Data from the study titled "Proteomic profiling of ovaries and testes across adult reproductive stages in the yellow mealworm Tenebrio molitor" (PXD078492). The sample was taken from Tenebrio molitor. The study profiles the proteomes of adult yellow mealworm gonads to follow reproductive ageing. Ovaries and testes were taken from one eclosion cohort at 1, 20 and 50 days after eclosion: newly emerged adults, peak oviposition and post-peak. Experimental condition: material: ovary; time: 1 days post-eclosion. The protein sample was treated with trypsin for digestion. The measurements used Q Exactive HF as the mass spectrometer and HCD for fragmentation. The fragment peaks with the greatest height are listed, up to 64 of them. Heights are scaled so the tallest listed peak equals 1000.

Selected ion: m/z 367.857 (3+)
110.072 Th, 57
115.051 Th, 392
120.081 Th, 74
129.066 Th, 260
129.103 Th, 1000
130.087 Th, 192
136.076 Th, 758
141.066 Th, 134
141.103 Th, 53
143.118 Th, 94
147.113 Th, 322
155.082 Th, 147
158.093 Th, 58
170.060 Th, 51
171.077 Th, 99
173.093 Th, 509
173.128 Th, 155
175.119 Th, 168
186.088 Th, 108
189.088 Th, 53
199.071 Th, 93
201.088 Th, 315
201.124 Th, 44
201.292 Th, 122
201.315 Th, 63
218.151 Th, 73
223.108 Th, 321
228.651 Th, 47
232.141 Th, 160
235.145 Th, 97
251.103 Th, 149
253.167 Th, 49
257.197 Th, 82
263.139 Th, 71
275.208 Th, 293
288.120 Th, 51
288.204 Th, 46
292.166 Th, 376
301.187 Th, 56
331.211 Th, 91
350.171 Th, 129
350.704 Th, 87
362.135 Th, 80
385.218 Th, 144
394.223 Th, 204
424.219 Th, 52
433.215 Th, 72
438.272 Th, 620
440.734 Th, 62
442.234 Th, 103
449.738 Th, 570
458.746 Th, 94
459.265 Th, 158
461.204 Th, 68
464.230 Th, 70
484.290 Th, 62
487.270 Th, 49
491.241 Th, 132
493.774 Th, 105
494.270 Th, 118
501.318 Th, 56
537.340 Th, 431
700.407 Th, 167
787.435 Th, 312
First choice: GGAESYVYKK (prob. 0.99)
Modified residues: none | Formula: C50H76N12O16 | Intensity explained: 72% | Bond coverage: 8 of 9 | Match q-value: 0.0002 | Order taken from the database: none
Peak annotations: 115.051 b2; 129.066 int GA; 129.103 y1-H2O; 130.087 y1-NH3; 136.076 imm(Y); 147.113 y1; 158.093 a3; 173.093 int AE-CO; 186.088 b3; 201.088 int AE; 223.108 int SY-CO; 235.145 int YV-CO; 251.103 int SY; 257.197 y2-H2O; 263.139 int YV; 275.208 y2; 288.120 int AES; 292.166 int YK; 350.171 int SYV; 350.704 y5 2+; 385.218 y6-H2O 2+; 394.223 y6 2+; 438.272 y3; 449.738 y7-H2O 2+; 458.746 y7 2+; 537.340 y4; 700.407 y5; 787.435 y6